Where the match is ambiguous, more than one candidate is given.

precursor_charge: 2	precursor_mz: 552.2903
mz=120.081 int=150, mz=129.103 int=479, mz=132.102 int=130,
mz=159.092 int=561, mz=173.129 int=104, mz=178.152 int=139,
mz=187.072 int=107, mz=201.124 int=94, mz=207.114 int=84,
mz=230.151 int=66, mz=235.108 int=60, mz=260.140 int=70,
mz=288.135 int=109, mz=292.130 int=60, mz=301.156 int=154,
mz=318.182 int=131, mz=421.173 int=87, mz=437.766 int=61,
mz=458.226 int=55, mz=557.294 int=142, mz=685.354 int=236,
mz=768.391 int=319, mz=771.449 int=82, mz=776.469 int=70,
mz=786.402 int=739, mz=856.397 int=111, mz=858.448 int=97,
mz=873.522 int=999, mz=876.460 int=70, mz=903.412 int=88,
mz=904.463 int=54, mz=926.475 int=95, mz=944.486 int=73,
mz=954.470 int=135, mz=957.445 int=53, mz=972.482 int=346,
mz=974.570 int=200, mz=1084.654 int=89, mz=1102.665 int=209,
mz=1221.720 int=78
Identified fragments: y1 at 132.102 | y2 at 318.182 | b4 at 458.226 | b5 at 557.294 | b6 at 685.354 | b7 at 786.402 | b8 at 972.482 | b7-H2O at 768.391 | b8-H2O at 954.470 | a2 at 230.151 | a8 at 944.486 | internal TW-CO at 260.140 | internal TW at 288.135 | W immonium at 159.092
Sequence: KEAEVQTWL
Certainty: 0.99
Not ruled out: none in contention
Modified residues: none; Calculated monoisotopic mass: 1102.5659 Da; Precursor error: +0.2 ppm; Bond coverage: 5 of 8; Source protein: NAD(+) hydrolase SARM1 (SARM1, Q6SZW1); Protein positions: 413-421; Residues whose order the peaks leave open: K1-E4

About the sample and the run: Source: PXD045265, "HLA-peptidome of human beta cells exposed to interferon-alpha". Origin (species): Homo sapiens. The sample: strain: ECN90 beta-cell line; material: pancreatic beta cells; treatment: interferon-alpha; fraction: odd HPLC fractions pool. Peptides analyzed as is, no protease digest. MS/MS acquired on Q Exactive HF.